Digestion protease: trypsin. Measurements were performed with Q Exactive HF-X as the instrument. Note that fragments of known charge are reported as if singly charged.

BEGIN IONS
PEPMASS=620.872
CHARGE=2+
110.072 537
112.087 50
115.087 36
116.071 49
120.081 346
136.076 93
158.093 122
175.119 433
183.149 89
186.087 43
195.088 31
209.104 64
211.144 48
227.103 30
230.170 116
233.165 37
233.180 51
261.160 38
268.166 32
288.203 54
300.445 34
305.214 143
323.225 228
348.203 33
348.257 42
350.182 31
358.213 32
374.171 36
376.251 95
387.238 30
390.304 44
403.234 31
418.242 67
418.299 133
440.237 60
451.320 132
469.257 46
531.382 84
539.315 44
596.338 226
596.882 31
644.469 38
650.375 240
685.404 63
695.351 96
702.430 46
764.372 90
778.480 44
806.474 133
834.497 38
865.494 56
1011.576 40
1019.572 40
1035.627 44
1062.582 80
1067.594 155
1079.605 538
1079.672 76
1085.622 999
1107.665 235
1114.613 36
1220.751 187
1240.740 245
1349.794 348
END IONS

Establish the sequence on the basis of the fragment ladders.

At charge 2+, a precursor m/z of 620.872 gives a neutral mass of 1239.729 Da.

We read the y series from the C-terminus, starting from water plus a proton (19.018):
y1 175.119: +156.101 = R
y2 288.203: +113.084 = L/I
y 702.430: +414.227 = a gap, left open
y 865.494: +163.064 = Y
Last y ion to whole peptide (MH+): 375.24 = A with the terminal +304.21

From the N-terminus, the b series, with one proton (1.007) as its origin:
b1 376.251: +375.244 = A with the terminal +304.21
b2 539.315: +163.064 = Y
b3 596.338: +57.023 = G
b5 806.474: +210.136 = a gap that may be L/I + P (this step gives no order)
Going from the last b ion to the whole peptide (MH+ minus water): 416.25 = a gap, left open

Given the precursor mass, the b ion at 806.474 and the y ion at 288.203 break bonds that are 147.07 apart: F

From these steps alone: [TMTpro]-AYG[210.136 Da]FLR. Any L could be I.

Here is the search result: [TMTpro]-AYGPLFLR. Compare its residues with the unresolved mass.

210.136 = PL (calculated 210.137)
Calculated mass 1239.730 Da; observed 1239.729 Da.

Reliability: 0.99
Interpreted peaks: 175.119 [y1], 288.203 [y2], 702.430 [y6], 865.494 [y7], 376.251 [b1], 539.315 [b2], 596.338 [b3], 806.474 [b5], 158.093 [y1-17], 418.242 [y3-17], 685.404 [y6-17], 348.257 [a1], 778.480 [a5], 1240.740 [prec], 268.166 [int(GPL)], 358.213 [int(PLF)], 112.087 [Imm-R-17], 120.081 [Imm-F], 136.076 [Imm-Y], 305.214 [intact tag]